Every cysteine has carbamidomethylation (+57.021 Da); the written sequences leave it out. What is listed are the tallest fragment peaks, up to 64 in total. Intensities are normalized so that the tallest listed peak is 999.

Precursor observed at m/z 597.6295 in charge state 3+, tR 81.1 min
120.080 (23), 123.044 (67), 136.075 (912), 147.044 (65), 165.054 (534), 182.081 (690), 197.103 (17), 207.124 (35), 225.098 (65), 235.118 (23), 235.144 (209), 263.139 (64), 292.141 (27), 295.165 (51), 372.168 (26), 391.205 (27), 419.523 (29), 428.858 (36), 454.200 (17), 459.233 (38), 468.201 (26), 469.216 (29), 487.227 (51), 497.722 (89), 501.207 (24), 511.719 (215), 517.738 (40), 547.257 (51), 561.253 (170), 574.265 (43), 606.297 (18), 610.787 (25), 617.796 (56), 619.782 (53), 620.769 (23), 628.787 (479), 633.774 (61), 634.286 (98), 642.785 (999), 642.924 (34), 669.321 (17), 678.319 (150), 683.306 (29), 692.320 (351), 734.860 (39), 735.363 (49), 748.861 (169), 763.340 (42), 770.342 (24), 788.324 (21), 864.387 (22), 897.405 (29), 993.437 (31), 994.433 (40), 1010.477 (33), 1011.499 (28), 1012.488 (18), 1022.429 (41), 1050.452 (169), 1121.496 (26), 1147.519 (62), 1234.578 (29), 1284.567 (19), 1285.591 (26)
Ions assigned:
120.080 → F immonium
136.075 → Y immonium
182.081 → y1
197.103 → internal SH-28
207.124 → internal PH-28
225.098 → internal SH
235.118 → internal PH
235.144 → a2
263.139 → b2
292.141 → internal GPH
295.165 → y2
372.168 → internal SHF
459.233 → a4
469.216 → b4-18
487.227 → b4
501.207 → internal SHFE
633.774 → b11-18^2
642.785 → b11^2
692.320 → b12^2
748.861 → b13^2
763.340 → b6
864.387 → b7
993.437 → b8
1050.452 → b9
1284.567 → b11
Hits:
1. YVSHFETEGPHVLLY	99%
Calculated monoisotopic mass: 1789.8675 Da; Precursor error: -0.5 ppm; Bonds covered: 10 of 14; Precursor neutral mass: 1789.867 Da; Peptide ends: one end was not made by the enzyme

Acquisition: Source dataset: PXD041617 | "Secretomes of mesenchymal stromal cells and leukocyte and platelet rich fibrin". The sample was prepared from Homo sapiens. Conditions of this sample: material: L-PRF conditioned medium; extract: conditioned medium, 3 kDa ultrafiltration. The protease used was trypsin. The measurements used LTQ Orbitrap Elite as the mass spectrometer and HCD for fragmentation.